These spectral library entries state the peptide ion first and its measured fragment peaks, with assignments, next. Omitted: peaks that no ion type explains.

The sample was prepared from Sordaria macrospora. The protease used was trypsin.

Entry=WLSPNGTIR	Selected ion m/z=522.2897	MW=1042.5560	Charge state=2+
mz  relative abundance  Ion
86.097  0.08  Imm-L/I
159.091  0.32  Imm-W
175.119  0.13  y1
183.113  0.04  internal-LS-H2O
201.123  0.02  internal-LS
271.176  0.03  y2-NH3
272.176  0.63  a2
288.204  0.02  y2
300.170  0.18  b2
329.186  0.06  y6++
370.175  0.06  internal-PNGT
387.202  0.08  b3
389.249  0.03  y3
429.243  0.02  y8++
446.272  0.35  y4
513.770  0.04  parent-NH3++
560.316  0.10  y5
640.339  0.02  y6-NH3
657.367  0.54  y6
726.383  0.02  y7-H2O
727.371  0.04  y7-NH3
744.400  1.00  y7
857.487  0.27  y8
END
P(correct): 0.90

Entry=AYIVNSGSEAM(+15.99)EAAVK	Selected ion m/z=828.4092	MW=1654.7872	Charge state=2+
mz  relative abundance  Ion
129.102  0.27  y1-H2O
130.086  0.09  y1-NH3
136.075  0.26  Imm-Y
147.113  0.21  y1
185.165  0.13  internal-IV-CO
207.112  0.47  a2
213.159  0.08  internal-IV
235.111  1.00  b2
246.181  0.07  y2
317.219  0.10  y3
348.192  0.87  b3
645.815  0.12  y13-H2O++
664.333  0.07  y6
735.370  0.15  y7
864.416  0.10  y8
951.442  0.10  y9
1008.474  0.42  y10
1095.497  0.66  y11
1145.547  0.45  y12-CH4SO
1192.521  0.09  y12-NH3
1209.546  0.87  y12
1291.562  0.08  y13-NH3
1308.633  1.00  y13
1421.713  0.11  y14
END
P(correct): 0.90

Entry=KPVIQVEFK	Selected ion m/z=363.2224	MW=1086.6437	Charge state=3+
mz  relative abundance  Ion
84.045  0.51  Imm-E-H2O
84.081  0.37  Imm-K-NH3
86.097  1.00  Imm-L/I
101.071  0.35  Imm-Q
102.055  0.08  Imm-E
120.081  0.19  Imm-F
129.102  0.31  y1-H2O
130.086  0.18  y1-NH3
147.113  0.28  y1
169.133  0.03  internal-PV-CO
197.128  0.15  internal-PV
201.123  0.06  internal-VE-CO
209.128  0.09  b2-NH3
211.107  0.05  internal-VE-H2O
226.154  0.21  b2
229.118  0.10  internal-VE
276.169  0.08  y2-H2O
294.181  0.62  y2
307.212  0.42  b3-H2O
308.195  0.11  b3-NH3
310.211  0.08  internal-PVI
325.223  0.92  b3
405.212  0.44  y3-H2O
410.311  0.02  a4
420.296  0.05  b4-H2O
421.281  0.03  b4-NH3
423.225  0.13  y3
438.307  0.64  b4
522.292  0.31  y4
548.355  0.03  b5-H2O
566.364  0.17  b5
632.340  0.02  y5-H2O
633.322  0.46  y5-NH3
END
P(correct): 0.99

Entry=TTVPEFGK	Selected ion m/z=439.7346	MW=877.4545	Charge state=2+
mz  relative abundance  Ion
70.064  0.25  Imm-P
72.081  0.58  Imm-V
74.061  0.16  a1
84.045  0.06  Imm-E-H2O
84.081  0.19  Imm-K-NH3
102.055  0.04  Imm-E
120.081  0.10  Imm-F
129.102  0.28  y1-H2O
130.086  0.27  y1-NH3
147.113  0.09  y1
173.129  0.06  internal-TV-CO
175.107  0.34  a2
183.113  0.02  internal-TV-H2O
185.092  0.52  b2-H2O
186.124  0.02  y2-H2O
199.108  0.05  internal-PE-CO
201.123  0.03  internal-TV
203.103  0.38  b2
204.134  0.10  y2
227.103  0.16  internal-PE
284.160  0.22  b3-H2O
289.152  0.13  y5++
326.172  0.01  internal-VPE
333.192  0.02  y3-H2O
338.686  0.04  y6++
351.202  0.41  y3
374.171  0.09  internal-PEF
431.192  0.03  internal-PEFG
480.244  0.08  y4
559.286  0.06  y5-H2O
577.298  1.00  y5
658.354  0.02  y6-H2O
676.365  0.25  y6
END
P(correct): 0.99

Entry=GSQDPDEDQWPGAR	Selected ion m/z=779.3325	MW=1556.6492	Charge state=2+
mz  relative abundance  Ion
127.050  0.03  b2-H2O
129.066  0.02  internal-GA
145.060  0.05  b2
155.081  0.02  internal-PG
175.119  0.06  y1
185.092  0.01  internal-DP-CO
198.087  0.03  internal-SQ-H2O
213.087  0.06  internal-DP
216.098  0.04  internal-SQ
244.092  0.19  internal-QD
246.155  0.01  y2
255.108  0.06  b3-H2O
273.118  0.03  b3
303.177  0.05  y3
331.124  0.03  internal-SQD
342.129  0.04  internal-PDE
370.135  0.07  b4-H2O
371.119  0.03  b4-NH3
383.204  0.04  y4-NH3
388.145  0.11  b4
400.229  0.67  y4
457.156  0.08  internal-DPDE
576.758  0.02  y10-H2O++
577.250  0.01  y10-NH3++
585.211  0.03  internal-PDEDQ
585.761  0.14  y10++
586.310  0.16  y5
697.340  0.04  y6-NH3
698.300  0.04  y12-H2O++
711.256  0.01  b7-H2O
714.367  0.20  y6
729.267  0.02  b7
771.289  0.03  internal-PDEDQW
829.393  0.17  y7
940.426  0.02  y8-H2O
958.436  0.17  y8
972.359  0.02  b9
1073.465  0.14  y9
1152.502  0.03  y10-H2O
1158.431  0.02  b10
1170.517  1.00  y10
1285.545  0.20  y11
END
P(correct): 0.99